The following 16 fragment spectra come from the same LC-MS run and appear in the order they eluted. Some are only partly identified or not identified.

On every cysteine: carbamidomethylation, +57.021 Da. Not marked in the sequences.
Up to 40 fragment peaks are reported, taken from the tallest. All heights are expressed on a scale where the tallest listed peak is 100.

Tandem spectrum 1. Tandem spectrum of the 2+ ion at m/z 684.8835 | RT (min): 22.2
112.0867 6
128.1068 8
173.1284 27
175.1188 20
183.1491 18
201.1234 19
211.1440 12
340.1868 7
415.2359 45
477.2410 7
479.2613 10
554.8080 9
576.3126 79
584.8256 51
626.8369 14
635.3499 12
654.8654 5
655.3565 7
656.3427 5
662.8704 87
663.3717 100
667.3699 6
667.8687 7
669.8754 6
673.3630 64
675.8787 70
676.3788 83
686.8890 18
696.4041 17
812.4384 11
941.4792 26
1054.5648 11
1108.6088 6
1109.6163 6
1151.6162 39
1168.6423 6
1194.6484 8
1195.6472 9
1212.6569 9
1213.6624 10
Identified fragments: y1 +R 175.12 | y5 477.24 | y6 +V 576.31 | y7 +P 673.36 | y8 2+ +R 415.24 | y11 +PIQ[Deamidated] 1168.64 | y11 2+ 584.83 | y12 2+ +T 635.35 | b2 +VT 201.12 | b6 696.40 | b12 1194.65 | y7-H2O 655.36 | y7-NH3 656.34 | y8-NH3 812.44 | y9-NH3 941.48 | y10-NH3 1054.56 | y11-NH3 1151.62 | y12-NH3 2+ 626.84 | a2 173.13 | prec-H2O 2+ 675.88 | int(PI-CO) 183.15 | int(PI) 211.14 | int(PIQ[Deamidated]) 340.19 | imm. R-NH3 112.09 | prec-H2O 2+ isotope 676.38 | b12 isotope 1195.65
Top candidate: VTPIQ[Deamidated]RPVGSTGR - confident
Precursor mass error: +0.2 ppm
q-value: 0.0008
Residues whose order the peaks leave open: P3-Q5, G9-G12

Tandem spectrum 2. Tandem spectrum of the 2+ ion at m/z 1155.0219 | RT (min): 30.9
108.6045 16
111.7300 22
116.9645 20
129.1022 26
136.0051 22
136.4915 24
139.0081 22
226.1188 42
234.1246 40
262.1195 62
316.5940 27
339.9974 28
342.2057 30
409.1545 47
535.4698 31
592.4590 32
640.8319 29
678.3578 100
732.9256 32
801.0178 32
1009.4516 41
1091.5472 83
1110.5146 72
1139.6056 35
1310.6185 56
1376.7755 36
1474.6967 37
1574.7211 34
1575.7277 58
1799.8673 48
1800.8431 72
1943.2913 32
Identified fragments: y5 678.36 | y8 +SED 1009.45 | y9 +T 1110.51 | y11 +TV 1310.62 | y13 +TY 1574.72 | y15 +PQ 1799.87 | b2 +NF 262.12 | b3 +M[Oxidation] 409.15 | y1-H2O 129.10 | a2 234.12 | y13 isotope 1575.73
Top candidate: NFM[Oxidation]TPQTYTVTSEDGQW[Dioxidation]KK - tentative

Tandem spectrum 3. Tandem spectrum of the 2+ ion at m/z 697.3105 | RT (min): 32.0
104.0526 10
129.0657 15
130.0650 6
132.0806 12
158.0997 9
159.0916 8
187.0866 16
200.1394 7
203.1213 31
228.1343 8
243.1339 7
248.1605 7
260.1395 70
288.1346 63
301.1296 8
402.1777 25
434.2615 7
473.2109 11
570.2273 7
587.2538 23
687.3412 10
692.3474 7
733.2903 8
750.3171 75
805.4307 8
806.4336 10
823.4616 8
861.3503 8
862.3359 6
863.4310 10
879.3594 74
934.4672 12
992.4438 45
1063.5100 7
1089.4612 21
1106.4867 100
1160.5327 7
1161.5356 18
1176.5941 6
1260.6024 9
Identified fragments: y4 473.21 | y5 +N 587.25 | y6 +Y 750.32 | y7 +E 879.36 | y8 +L 992.44 | y9 +N 1106.49 | b2 +TW 288.13 | b3 +N 402.18 | y5-NH3 570.23 | y6-NH3 733.29 | y7-H2O 861.35 | y7-NH3 862.34 | y9-NH3 1089.46 | a2 260.14 | int(NL-CO) 200.14 | int(NL) 228.13 | int(LE) 243.13 | int(WN) 301.13 | imm. W 159.09
Top candidate: TWNLEYNSD[Dehydrated]NR - leaning / TWNLEYNS[Dehydrated]DNR - doubtful

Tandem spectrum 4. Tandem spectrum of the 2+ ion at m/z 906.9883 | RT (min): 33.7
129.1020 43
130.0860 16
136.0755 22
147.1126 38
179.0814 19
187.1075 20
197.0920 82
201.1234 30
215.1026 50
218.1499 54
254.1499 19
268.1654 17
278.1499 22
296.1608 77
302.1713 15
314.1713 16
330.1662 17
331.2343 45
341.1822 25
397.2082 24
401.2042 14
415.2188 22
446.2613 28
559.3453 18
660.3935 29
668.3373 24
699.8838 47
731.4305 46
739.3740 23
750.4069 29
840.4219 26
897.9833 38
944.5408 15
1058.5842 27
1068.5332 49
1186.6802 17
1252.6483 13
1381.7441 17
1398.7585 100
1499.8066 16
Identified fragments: y1 +K 147.11 | y2 +A 218.15 | y3 +L 331.23 | y4 +D 446.26 | y5 +L 559.35 | y6 +T 660.39 | y7 +A 731.43 | y9 +NV 944.54 | y10 +N 1058.58 | y11 +K 1186.68 | y13 +PD 1398.76 | y13 2+ 699.88 | y14 +T 1499.81 | y14 2+ 750.41 | b2 +[Acetyl]-AT 215.10 | b3 +V 314.17 | b4 +T 415.22 | y1-H2O 129.10 | y1-NH3 130.09 | y2-NH3 201.12 | y13-NH3 1381.74 | b2-H2O 197.09 | b3-H2O 296.16 | b4-H2O 397.21 | a2 187.11 | prec-H2O 2+ 897.98 | int(TVT) 302.17 | int(TLD) 330.17 | int(PDK) 341.18 | int(ATLD) 401.20 | int(PDKNNV) 668.34
Top candidate: [Acetyl]-ATVTPDKNNVATLDLAK - fairly confident
Precursor mass error: -0.5 ppm
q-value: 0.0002
Residues whose order the peaks leave open: A1-T2, P5-D6, N9-V10

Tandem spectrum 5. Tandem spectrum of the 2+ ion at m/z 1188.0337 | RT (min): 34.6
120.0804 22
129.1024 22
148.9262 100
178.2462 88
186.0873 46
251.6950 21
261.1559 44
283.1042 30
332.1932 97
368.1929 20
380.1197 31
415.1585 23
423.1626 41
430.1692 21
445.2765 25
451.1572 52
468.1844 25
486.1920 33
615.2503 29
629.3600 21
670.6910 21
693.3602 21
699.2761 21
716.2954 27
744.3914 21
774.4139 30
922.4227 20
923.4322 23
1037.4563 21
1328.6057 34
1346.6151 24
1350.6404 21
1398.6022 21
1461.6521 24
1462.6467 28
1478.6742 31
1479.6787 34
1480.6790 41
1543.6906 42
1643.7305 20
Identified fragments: y2 +NK 261.16 | y3 +A 332.19 | y4 +I 445.28 | y6 +M[Oxidation]T 693.36 | y8 +ND 922.42 | y9 +N[Deamidated] 1037.46 | b2 +NA 186.09 | y1-H2O 129.10 | y6-CH4SO 629.36 | y7-CH4SO 744.39 | y14-CH4SO 1479.68 | b3-NH3 283.10 | b6-NH3 468.18 | b7-NH3 615.25 | b8-NH3 716.30 | imm. F 120.08 | y14-CH4SO isotope 1480.68
Top candidate: NANGGAFTVGASYQN[Deamidated]NDM[Oxidation]TIANK - leaning / NAN[Deamidated]GGAFTVGASYQNNDM[Oxidation]TIANK - doubtful

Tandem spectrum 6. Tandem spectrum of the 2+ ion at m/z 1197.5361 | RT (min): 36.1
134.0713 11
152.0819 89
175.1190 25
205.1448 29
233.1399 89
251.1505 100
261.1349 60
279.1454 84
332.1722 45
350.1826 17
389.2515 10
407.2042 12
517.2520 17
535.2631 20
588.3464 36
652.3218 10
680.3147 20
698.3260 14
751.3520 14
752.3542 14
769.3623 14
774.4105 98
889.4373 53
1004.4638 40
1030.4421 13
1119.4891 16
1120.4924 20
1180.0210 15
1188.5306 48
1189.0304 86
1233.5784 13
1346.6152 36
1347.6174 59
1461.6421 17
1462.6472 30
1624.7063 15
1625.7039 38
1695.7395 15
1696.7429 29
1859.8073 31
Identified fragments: y1 +R 175.12 | y3 +TL 389.25 | y5 +AQ 588.35 | y7 +GE 774.41 | y8 +D 889.44 | y9 +D 1004.46 | y10 +D 1119.49 | y12 +NL 1346.62 | y13 +D 1461.64 | y14 +Y 1624.71 | y15 +A 1695.74 | b7-H2O 752.35 | b9-H2O 1030.44 | prec-H2O 2+ 1188.53 | y10 isotope 1120.49 | prec-H2O 2+ isotope 1189.03 | y12 isotope 1347.62 | y13 isotope 1462.65 | y15 isotope 1696.74
Top candidate: [Carbamyl]-HVAGQYAYDNLDDDGEAQTLR - leaning

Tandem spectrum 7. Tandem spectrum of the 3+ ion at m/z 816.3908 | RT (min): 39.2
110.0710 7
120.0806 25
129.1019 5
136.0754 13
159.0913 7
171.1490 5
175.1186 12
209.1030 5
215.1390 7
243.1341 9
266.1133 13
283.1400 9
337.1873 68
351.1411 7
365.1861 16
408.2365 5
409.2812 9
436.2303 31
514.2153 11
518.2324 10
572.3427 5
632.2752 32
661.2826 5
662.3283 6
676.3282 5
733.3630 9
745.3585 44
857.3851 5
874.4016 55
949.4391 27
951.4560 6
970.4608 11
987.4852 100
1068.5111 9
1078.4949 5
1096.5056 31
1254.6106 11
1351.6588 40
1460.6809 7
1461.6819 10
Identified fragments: y1 +R 175.12 | y4 +NND 518.23 | y5 +N 632.28 | y6 +L 745.36 | y7 +E 874.40 | y8 +I 987.49 | y11 +E[Dehydrated]GV 1254.61 | y12 +P 1351.66 | y12 2+ 676.33 | b4 436.23 | b6 +PE 662.33 | b7 +A 733.36 | b9 +TD 949.44 | b10 +F 1096.51 | b14 1460.68 | y8-NH3 970.46 | b10-H2O 1078.49 | a4 408.24 | a10 1068.51 | int(HA) 209.10 | int(IE-CO) 215.14 | int(IE) 243.13 | int(PE[Dehydrated]G) 266.11 | int(PEATD) 514.22 | int(PEATDF) 661.28 | imm. H 110.07 | imm. F 120.08 | b14 isotope 1461.68
Top candidate: LNHAPEATDFPE[Dehydrated]GVIELNNNDR - fairly confident
Precursor mass error: -0.3 ppm
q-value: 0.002
Residues whose order the peaks leave open: L1-A4, P5-E6, T8-D9, E12-V14, N19-D21

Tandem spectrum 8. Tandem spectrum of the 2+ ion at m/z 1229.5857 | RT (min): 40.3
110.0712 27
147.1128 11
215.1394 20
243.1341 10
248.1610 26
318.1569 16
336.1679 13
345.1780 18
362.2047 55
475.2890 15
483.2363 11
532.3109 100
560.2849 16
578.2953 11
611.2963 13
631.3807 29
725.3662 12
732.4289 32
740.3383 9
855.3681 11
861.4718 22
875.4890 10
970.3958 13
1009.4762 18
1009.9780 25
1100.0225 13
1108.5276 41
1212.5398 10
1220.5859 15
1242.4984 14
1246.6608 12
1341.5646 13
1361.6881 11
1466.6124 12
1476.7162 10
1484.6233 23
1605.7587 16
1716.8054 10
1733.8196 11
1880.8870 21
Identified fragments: y1 +K 147.11 | y2 +T 248.16 | y3 +N 362.20 | y4 +I 475.29 | y5 +G 532.31 | y6 +V 631.38 | y7 +T 732.43 | y8 +E 861.47 | y11 +EE[Methyl]I 1246.66 | y12 +D 1361.69 | y13 +D 1476.72 | y14 +E 1605.76 | y15 +Q 1733.82 | y16 +F 1880.89 | y17 2+ +H 1009.48 | y19 2+ +PT 1108.53 | b2 +EI 243.13 | b5 +PTH 578.30 | b6 +F 725.37 | b11 1341.56 | b12 +E[Methyl] 1484.62 | y3-NH3 345.18 | y15-NH3 1716.81 | y19-NH3 2+ 1100.02 | b5-H2O 560.28 | b12-H2O 1466.61 | b14-NH3 2+ 855.37 | a2 215.14 | prec-H2O 2+ 1220.59 | int(PTH-H2O) 318.16 | int(PTH) 336.17 | int(PTHF) 483.24 | int(PTHFQ) 611.30 | int(PTHFQE) 740.34 | imm. H 110.07 | y17 2+ isotope 1009.98
Top candidate: EIPTHFQEDDEE[Methyl]IETVGINTK - leaning / EIPTHFQEDDE[Methyl]EIETVGINTK - doubtful

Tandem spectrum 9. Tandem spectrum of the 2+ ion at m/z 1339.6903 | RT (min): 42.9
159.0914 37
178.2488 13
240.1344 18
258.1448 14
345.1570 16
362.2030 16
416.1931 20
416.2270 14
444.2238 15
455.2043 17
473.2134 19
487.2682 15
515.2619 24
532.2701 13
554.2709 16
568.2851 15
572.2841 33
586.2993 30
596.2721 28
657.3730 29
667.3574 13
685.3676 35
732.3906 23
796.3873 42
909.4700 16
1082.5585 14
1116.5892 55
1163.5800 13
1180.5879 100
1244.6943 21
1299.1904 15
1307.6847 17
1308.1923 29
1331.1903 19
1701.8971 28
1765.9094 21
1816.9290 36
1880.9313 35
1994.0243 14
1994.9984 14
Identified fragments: y3 +TNK 362.20 | y5 +SM[Oxidation] 596.27 | y7 +SL 796.39 | y11 1180.59 | y16 1765.91 | y17 +N[Deamidated] 1880.93 | y18 +I 1994.02 | y20 2+ +GI 1082.56 | b3 +VSA 258.14 | b4 +W 444.22 | b5 +A 515.26 | b6 +G 572.28 | b7 +I 685.37 | y5-CH4SO 532.27 | y7-CH4SO 732.39 | y11-CH4SO 1116.59 | y12-CH4SO 1244.69 | y16-CH4SO 1701.90 | y17-CH4SO 1816.93 | b3-H2O 240.13 | b6-H2O 554.27 | b7-H2O 667.36 | a4 416.23 | a5 487.27 | a7 657.37 | prec-CH4SO 2+ 1307.68 | int(SAW) 345.16 | int(SAWA) 416.19 | imm. W 159.09 | prec-CH4SO 2+ isotope 1308.19
Top candidate: VSAWAGIIN[Deamidated]SELQKPTSVSLSM[Oxidation]TNK - leaning / VSAWAGIINSELQ[Deamidated]KPTSVSLSM[Oxidation]TNK - doubtful

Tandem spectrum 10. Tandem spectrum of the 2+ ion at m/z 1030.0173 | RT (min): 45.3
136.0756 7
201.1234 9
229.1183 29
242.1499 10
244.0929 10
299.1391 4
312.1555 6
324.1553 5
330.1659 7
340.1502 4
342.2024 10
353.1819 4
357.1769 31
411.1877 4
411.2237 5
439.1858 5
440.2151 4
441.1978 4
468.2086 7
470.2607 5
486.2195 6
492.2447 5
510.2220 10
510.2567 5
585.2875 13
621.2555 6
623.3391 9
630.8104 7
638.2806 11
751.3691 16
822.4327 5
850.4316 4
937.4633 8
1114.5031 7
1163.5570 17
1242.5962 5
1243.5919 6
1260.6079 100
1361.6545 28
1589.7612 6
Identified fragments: y3 +M[Dioxidation]EK 439.19 | y4 +A 510.22 | y5 +Q 638.28 | y6 +L 751.37 | y7 +V 850.43 | y8 +S 937.46 | y10 +PE 1163.56 | y11 +P 1260.61 | y11 2+ 630.81 | y12 +T 1361.65 | y14 +DI 1589.76 | b2 +VE 229.12 | b3 +L 342.20 | b4 +Q 470.26 | b5 +D 585.29 | y5-NH3 621.26 | y11-H2O 1242.60 | y11-NH3 1243.59 | a2 201.12 | int(LQ) 242.15 | int(QD) 244.09 | int(DIT-H2O) 312.16 | int(PPE) 324.16 | int(DIT) 330.17 | int(LQD) 357.18 | int(PPES) 411.19 | int(ELQD) 486.22 | int(PPESV) 510.26 | int(PPESVL) 623.34
Top candidate: VELQDITPPESVLQAM[Dioxidation]EK - fairly confident
Precursor mass error: +0.5 ppm
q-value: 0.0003
Residues whose order the peaks leave open: V1-E2, P9-E10, M16-K18

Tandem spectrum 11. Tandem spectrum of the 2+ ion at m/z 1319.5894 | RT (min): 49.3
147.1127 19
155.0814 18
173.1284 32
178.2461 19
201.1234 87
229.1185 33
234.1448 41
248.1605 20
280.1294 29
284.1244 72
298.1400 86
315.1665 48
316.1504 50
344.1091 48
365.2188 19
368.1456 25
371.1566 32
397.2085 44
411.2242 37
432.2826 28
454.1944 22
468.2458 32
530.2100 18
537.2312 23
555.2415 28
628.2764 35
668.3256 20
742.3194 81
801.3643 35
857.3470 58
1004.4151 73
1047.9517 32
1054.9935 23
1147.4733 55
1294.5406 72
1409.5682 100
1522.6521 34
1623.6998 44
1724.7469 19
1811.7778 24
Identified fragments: y1 +K 147.11 | y2 +T 248.16 | y4 +AL 432.28 | y18 2+ 1054.99 | b3 +[Acetyl]-EGD 344.11 | b5 +VS 530.21
Top candidate: [Acetyl]-EGDVSPLYECGDNDHFMVVALTK - tentative

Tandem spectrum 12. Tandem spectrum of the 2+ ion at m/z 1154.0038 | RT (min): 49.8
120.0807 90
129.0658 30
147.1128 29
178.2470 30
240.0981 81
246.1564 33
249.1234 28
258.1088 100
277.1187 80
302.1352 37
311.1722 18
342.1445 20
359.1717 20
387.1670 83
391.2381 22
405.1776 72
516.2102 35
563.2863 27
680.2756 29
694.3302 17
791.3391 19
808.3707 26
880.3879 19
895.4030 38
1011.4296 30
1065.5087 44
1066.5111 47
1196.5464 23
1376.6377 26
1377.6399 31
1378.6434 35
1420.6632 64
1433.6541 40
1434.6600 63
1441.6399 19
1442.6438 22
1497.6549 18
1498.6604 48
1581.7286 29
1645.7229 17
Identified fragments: y1 +K 147.11 | y3 +MI 391.24 | y5 +GD 563.29 | y6 +M 694.33 | y7 +N 808.37 | y8 +S 895.40 | y10 +GL 1065.51 | y11 +M 1196.55 | y14 +GPM[Oxidation] 1497.65 | b2 +EQ 258.11 | b3 +F 405.18 | y13-CH4SO 1376.64 | y14-CH4SO 1433.65 | b2-H2O 240.10 | b3-H2O 387.17 | b4-H2O 516.21 | b6-H2O 791.34 | int(FE-CO) 249.12 | int(FE) 277.12 | imm. F 120.08 | y10 isotope 1066.51 | y13-CH4SO isotope 1377.64 | y13-CH4SO 2nd isotope 1378.64 | y14-CH4SO isotope 1434.66 | y14 isotope 1498.66
Top candidate: EQFEQFGPM[Oxidation]MGLSNMGDMIK isolated at M+1 - fairly confident
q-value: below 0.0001
Residues whose order the peaks leave open: E1-Q2, E4-F6, G7-M9, G11-L12, G16-D17, M18-I19

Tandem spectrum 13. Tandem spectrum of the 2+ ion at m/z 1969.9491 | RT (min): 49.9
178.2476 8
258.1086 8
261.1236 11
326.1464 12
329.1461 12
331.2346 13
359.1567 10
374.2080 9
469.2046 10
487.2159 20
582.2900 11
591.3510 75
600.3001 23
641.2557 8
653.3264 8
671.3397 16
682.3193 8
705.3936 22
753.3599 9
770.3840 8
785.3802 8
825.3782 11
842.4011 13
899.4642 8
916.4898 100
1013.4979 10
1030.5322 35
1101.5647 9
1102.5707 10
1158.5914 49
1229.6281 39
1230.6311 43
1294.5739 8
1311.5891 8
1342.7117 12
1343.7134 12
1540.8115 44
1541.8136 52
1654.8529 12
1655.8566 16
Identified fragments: y3 +LAK 331.23 | y5 +PY 591.35 | y6 +N 705.39 | y8 +PN 916.49 | y9 +N 1030.53 | y10 +A 1101.56 | y11 +G 1158.59 | y12 +A 1229.63 | y13 +L 1342.71 | y15 +PT 1540.81 | y16 +N 1654.85 | b4 359.16 | b5 +Q 487.22 | b6 +I 600.30 | b7 +A 671.34 | b8 +N 785.38 | b9 +G 842.40 | y8-NH3 899.46 | y9-NH3 1013.50 | b5-H2O 469.20 | b6-H2O 582.29 | b7-H2O 653.33 | b9-NH3 825.38 | b14-NH3 1311.59 | int(EQ) 258.11 | int(PY) 261.12 | int(NPN) 326.15 | int(AEQ) 329.15 | int(PYL) 374.21 | y10 isotope 1102.57 | y12 isotope 1230.63 | y13 isotope 1343.71 | y15 isotope 1541.81 | y16 isotope 1655.86
Top candidate: SAAEQIANGNTEAALLTDGEYYNPTLAGANPNNPYLAK isolated at M+2 - leaning / SAAEQIANGNTEAALLTDGEYYN[Deamidated]PTLAGANPNNPYLAK isolated at M+1 - doubtful
Protein match: Uncharacterized protein (CUB97_09355, A0A2M8MBF3)
Organism: Prevotella intermedia

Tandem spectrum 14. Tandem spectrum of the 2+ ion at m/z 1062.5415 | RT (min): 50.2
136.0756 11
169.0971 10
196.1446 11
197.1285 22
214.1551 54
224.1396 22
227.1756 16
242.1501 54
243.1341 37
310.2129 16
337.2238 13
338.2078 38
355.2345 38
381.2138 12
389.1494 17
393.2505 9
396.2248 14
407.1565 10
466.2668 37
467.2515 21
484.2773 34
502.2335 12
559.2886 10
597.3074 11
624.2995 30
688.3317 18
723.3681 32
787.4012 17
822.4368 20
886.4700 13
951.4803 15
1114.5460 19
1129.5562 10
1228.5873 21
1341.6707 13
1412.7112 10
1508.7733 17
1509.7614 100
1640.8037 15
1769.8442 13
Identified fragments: y3 +YAK 381.21 | y5 +NE 624.30 | y6 +V 723.37 | y7 +V 822.44 | y8 +Q[Deamidated] 951.48 | y9 +Y 1114.55 | y10 +N 1228.59 | y11 +L 1341.67 | y12 +A 1412.71 | y13 +P 1509.76 | y14 +M 1640.80 | y15 +E 1769.84 | b2 +QL 242.15 | b3 +I 355.23 | b4 +E 484.28 | b2-H2O 224.14 | b3-H2O 337.22 | b3-NH3 338.21 | b4-H2O 466.27 | b4-NH3 467.25 | b5-H2O 597.31 | a2 214.16 | int(PA) 169.10 | int(LI) 227.18 | int(IE) 243.13 | int(PALN) 396.22 | int(NYQ[Deamidated]) 407.16 | int(PALNY) 559.29 | int(PALNYQ[Deamidated]) 688.33 | imm. Y 136.08
Top candidate: QLIEMPALNYQ[Deamidated]VVNEYAK - confident
Precursor mass error: +3.6 ppm
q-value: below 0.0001
Residues whose order the peaks leave open: Q1-L2, N14-E15, Y16-K18

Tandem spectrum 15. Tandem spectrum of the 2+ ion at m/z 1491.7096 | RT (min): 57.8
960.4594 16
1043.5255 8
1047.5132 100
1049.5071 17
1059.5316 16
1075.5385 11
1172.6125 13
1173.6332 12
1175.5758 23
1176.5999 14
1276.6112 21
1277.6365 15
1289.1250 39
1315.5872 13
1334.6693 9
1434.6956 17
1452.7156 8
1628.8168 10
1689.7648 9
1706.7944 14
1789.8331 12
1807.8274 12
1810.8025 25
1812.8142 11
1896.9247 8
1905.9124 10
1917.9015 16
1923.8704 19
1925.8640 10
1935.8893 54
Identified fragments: -
Top candidate: unidentified

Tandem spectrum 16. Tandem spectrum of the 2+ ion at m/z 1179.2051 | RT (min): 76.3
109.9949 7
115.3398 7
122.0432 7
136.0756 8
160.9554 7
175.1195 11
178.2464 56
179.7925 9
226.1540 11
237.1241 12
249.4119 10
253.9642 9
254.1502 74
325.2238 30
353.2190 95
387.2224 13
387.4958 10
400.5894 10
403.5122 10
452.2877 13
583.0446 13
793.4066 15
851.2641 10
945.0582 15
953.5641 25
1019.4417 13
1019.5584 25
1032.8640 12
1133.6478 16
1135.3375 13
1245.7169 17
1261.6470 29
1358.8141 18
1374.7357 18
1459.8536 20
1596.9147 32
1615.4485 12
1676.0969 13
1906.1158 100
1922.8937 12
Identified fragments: y1 +R 175.12 | y9 1019.56 | y11 +LL 1245.72 | y12 +L 1358.81 | y13 +T 1459.85 | y14 +H 1596.91 | y17 +PVI 1906.12 | y17 2+ 953.56 | b3 +[Delta:H(2)C(2)]-GGI 254.15 | b4 +V 353.22 | b5 +V 452.29 | y17-NH3 2+ 945.06 | a3 226.15 | a4 325.22
Top candidate: [Delta:H(2)C(2)]-GGIVVPVIHTLLLTVLAMSIER - doubtful

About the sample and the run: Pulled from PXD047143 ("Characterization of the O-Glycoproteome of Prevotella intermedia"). Derived from Prevotella intermedia ATCC 25611 = DSM 20706. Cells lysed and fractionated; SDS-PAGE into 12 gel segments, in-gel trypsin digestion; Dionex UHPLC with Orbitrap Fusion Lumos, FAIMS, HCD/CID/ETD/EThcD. Sample conditions: strain: ATCC 25611. Protein cleavage by trypsin. Run on Orbitrap Fusion Lumos.